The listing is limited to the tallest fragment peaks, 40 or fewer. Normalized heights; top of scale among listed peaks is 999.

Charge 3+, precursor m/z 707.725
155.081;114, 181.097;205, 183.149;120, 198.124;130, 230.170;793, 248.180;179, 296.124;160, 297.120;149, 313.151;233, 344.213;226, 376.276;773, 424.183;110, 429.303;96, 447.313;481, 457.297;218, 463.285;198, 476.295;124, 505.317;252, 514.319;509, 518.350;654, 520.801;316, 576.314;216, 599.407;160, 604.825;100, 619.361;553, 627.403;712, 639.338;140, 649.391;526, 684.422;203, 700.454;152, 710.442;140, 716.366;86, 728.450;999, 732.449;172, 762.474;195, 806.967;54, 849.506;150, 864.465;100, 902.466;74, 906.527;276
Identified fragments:
376.276  y1
447.313  y2
518.350  y3
649.391  y4
762.474  y5
849.506  y6
906.527  y7
344.213  b1
457.297  b2
514.319  b3
627.403  b4
728.450  b5
710.442  b5-H2O
429.303  a2
599.407  a4
700.454  a5
230.170  cleaved tag
Proposed peptides:
1. [TMT6plex]-NLGLTPM[Oxidation]DQGSLMAAK[TMT6plex] | very likely, 90%
Elemental formula: C85[13C]8H159N21[15N]2O28S2; Calculated monoisotopic mass: 2120.1375 Da; Matched intensity: 64%; Backbone bonds with an ion: 12 of 15; Species: Homo sapiens; Observed mass: 2120.153 Da; Stretches of unproven order: P6-Q9

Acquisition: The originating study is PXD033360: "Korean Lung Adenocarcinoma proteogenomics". Organism of origin: Homo sapiens. Recorded for this sample: material: lung tissue; clinical group: never-smoker lung adenocarcinoma without EGFR or ALK alteration; extract: tryptic peptides, high-pH reversed-phase fraction, global proteome; fraction: 14. The digestion used trypsin. Acquisition: HCD on Q Exactive.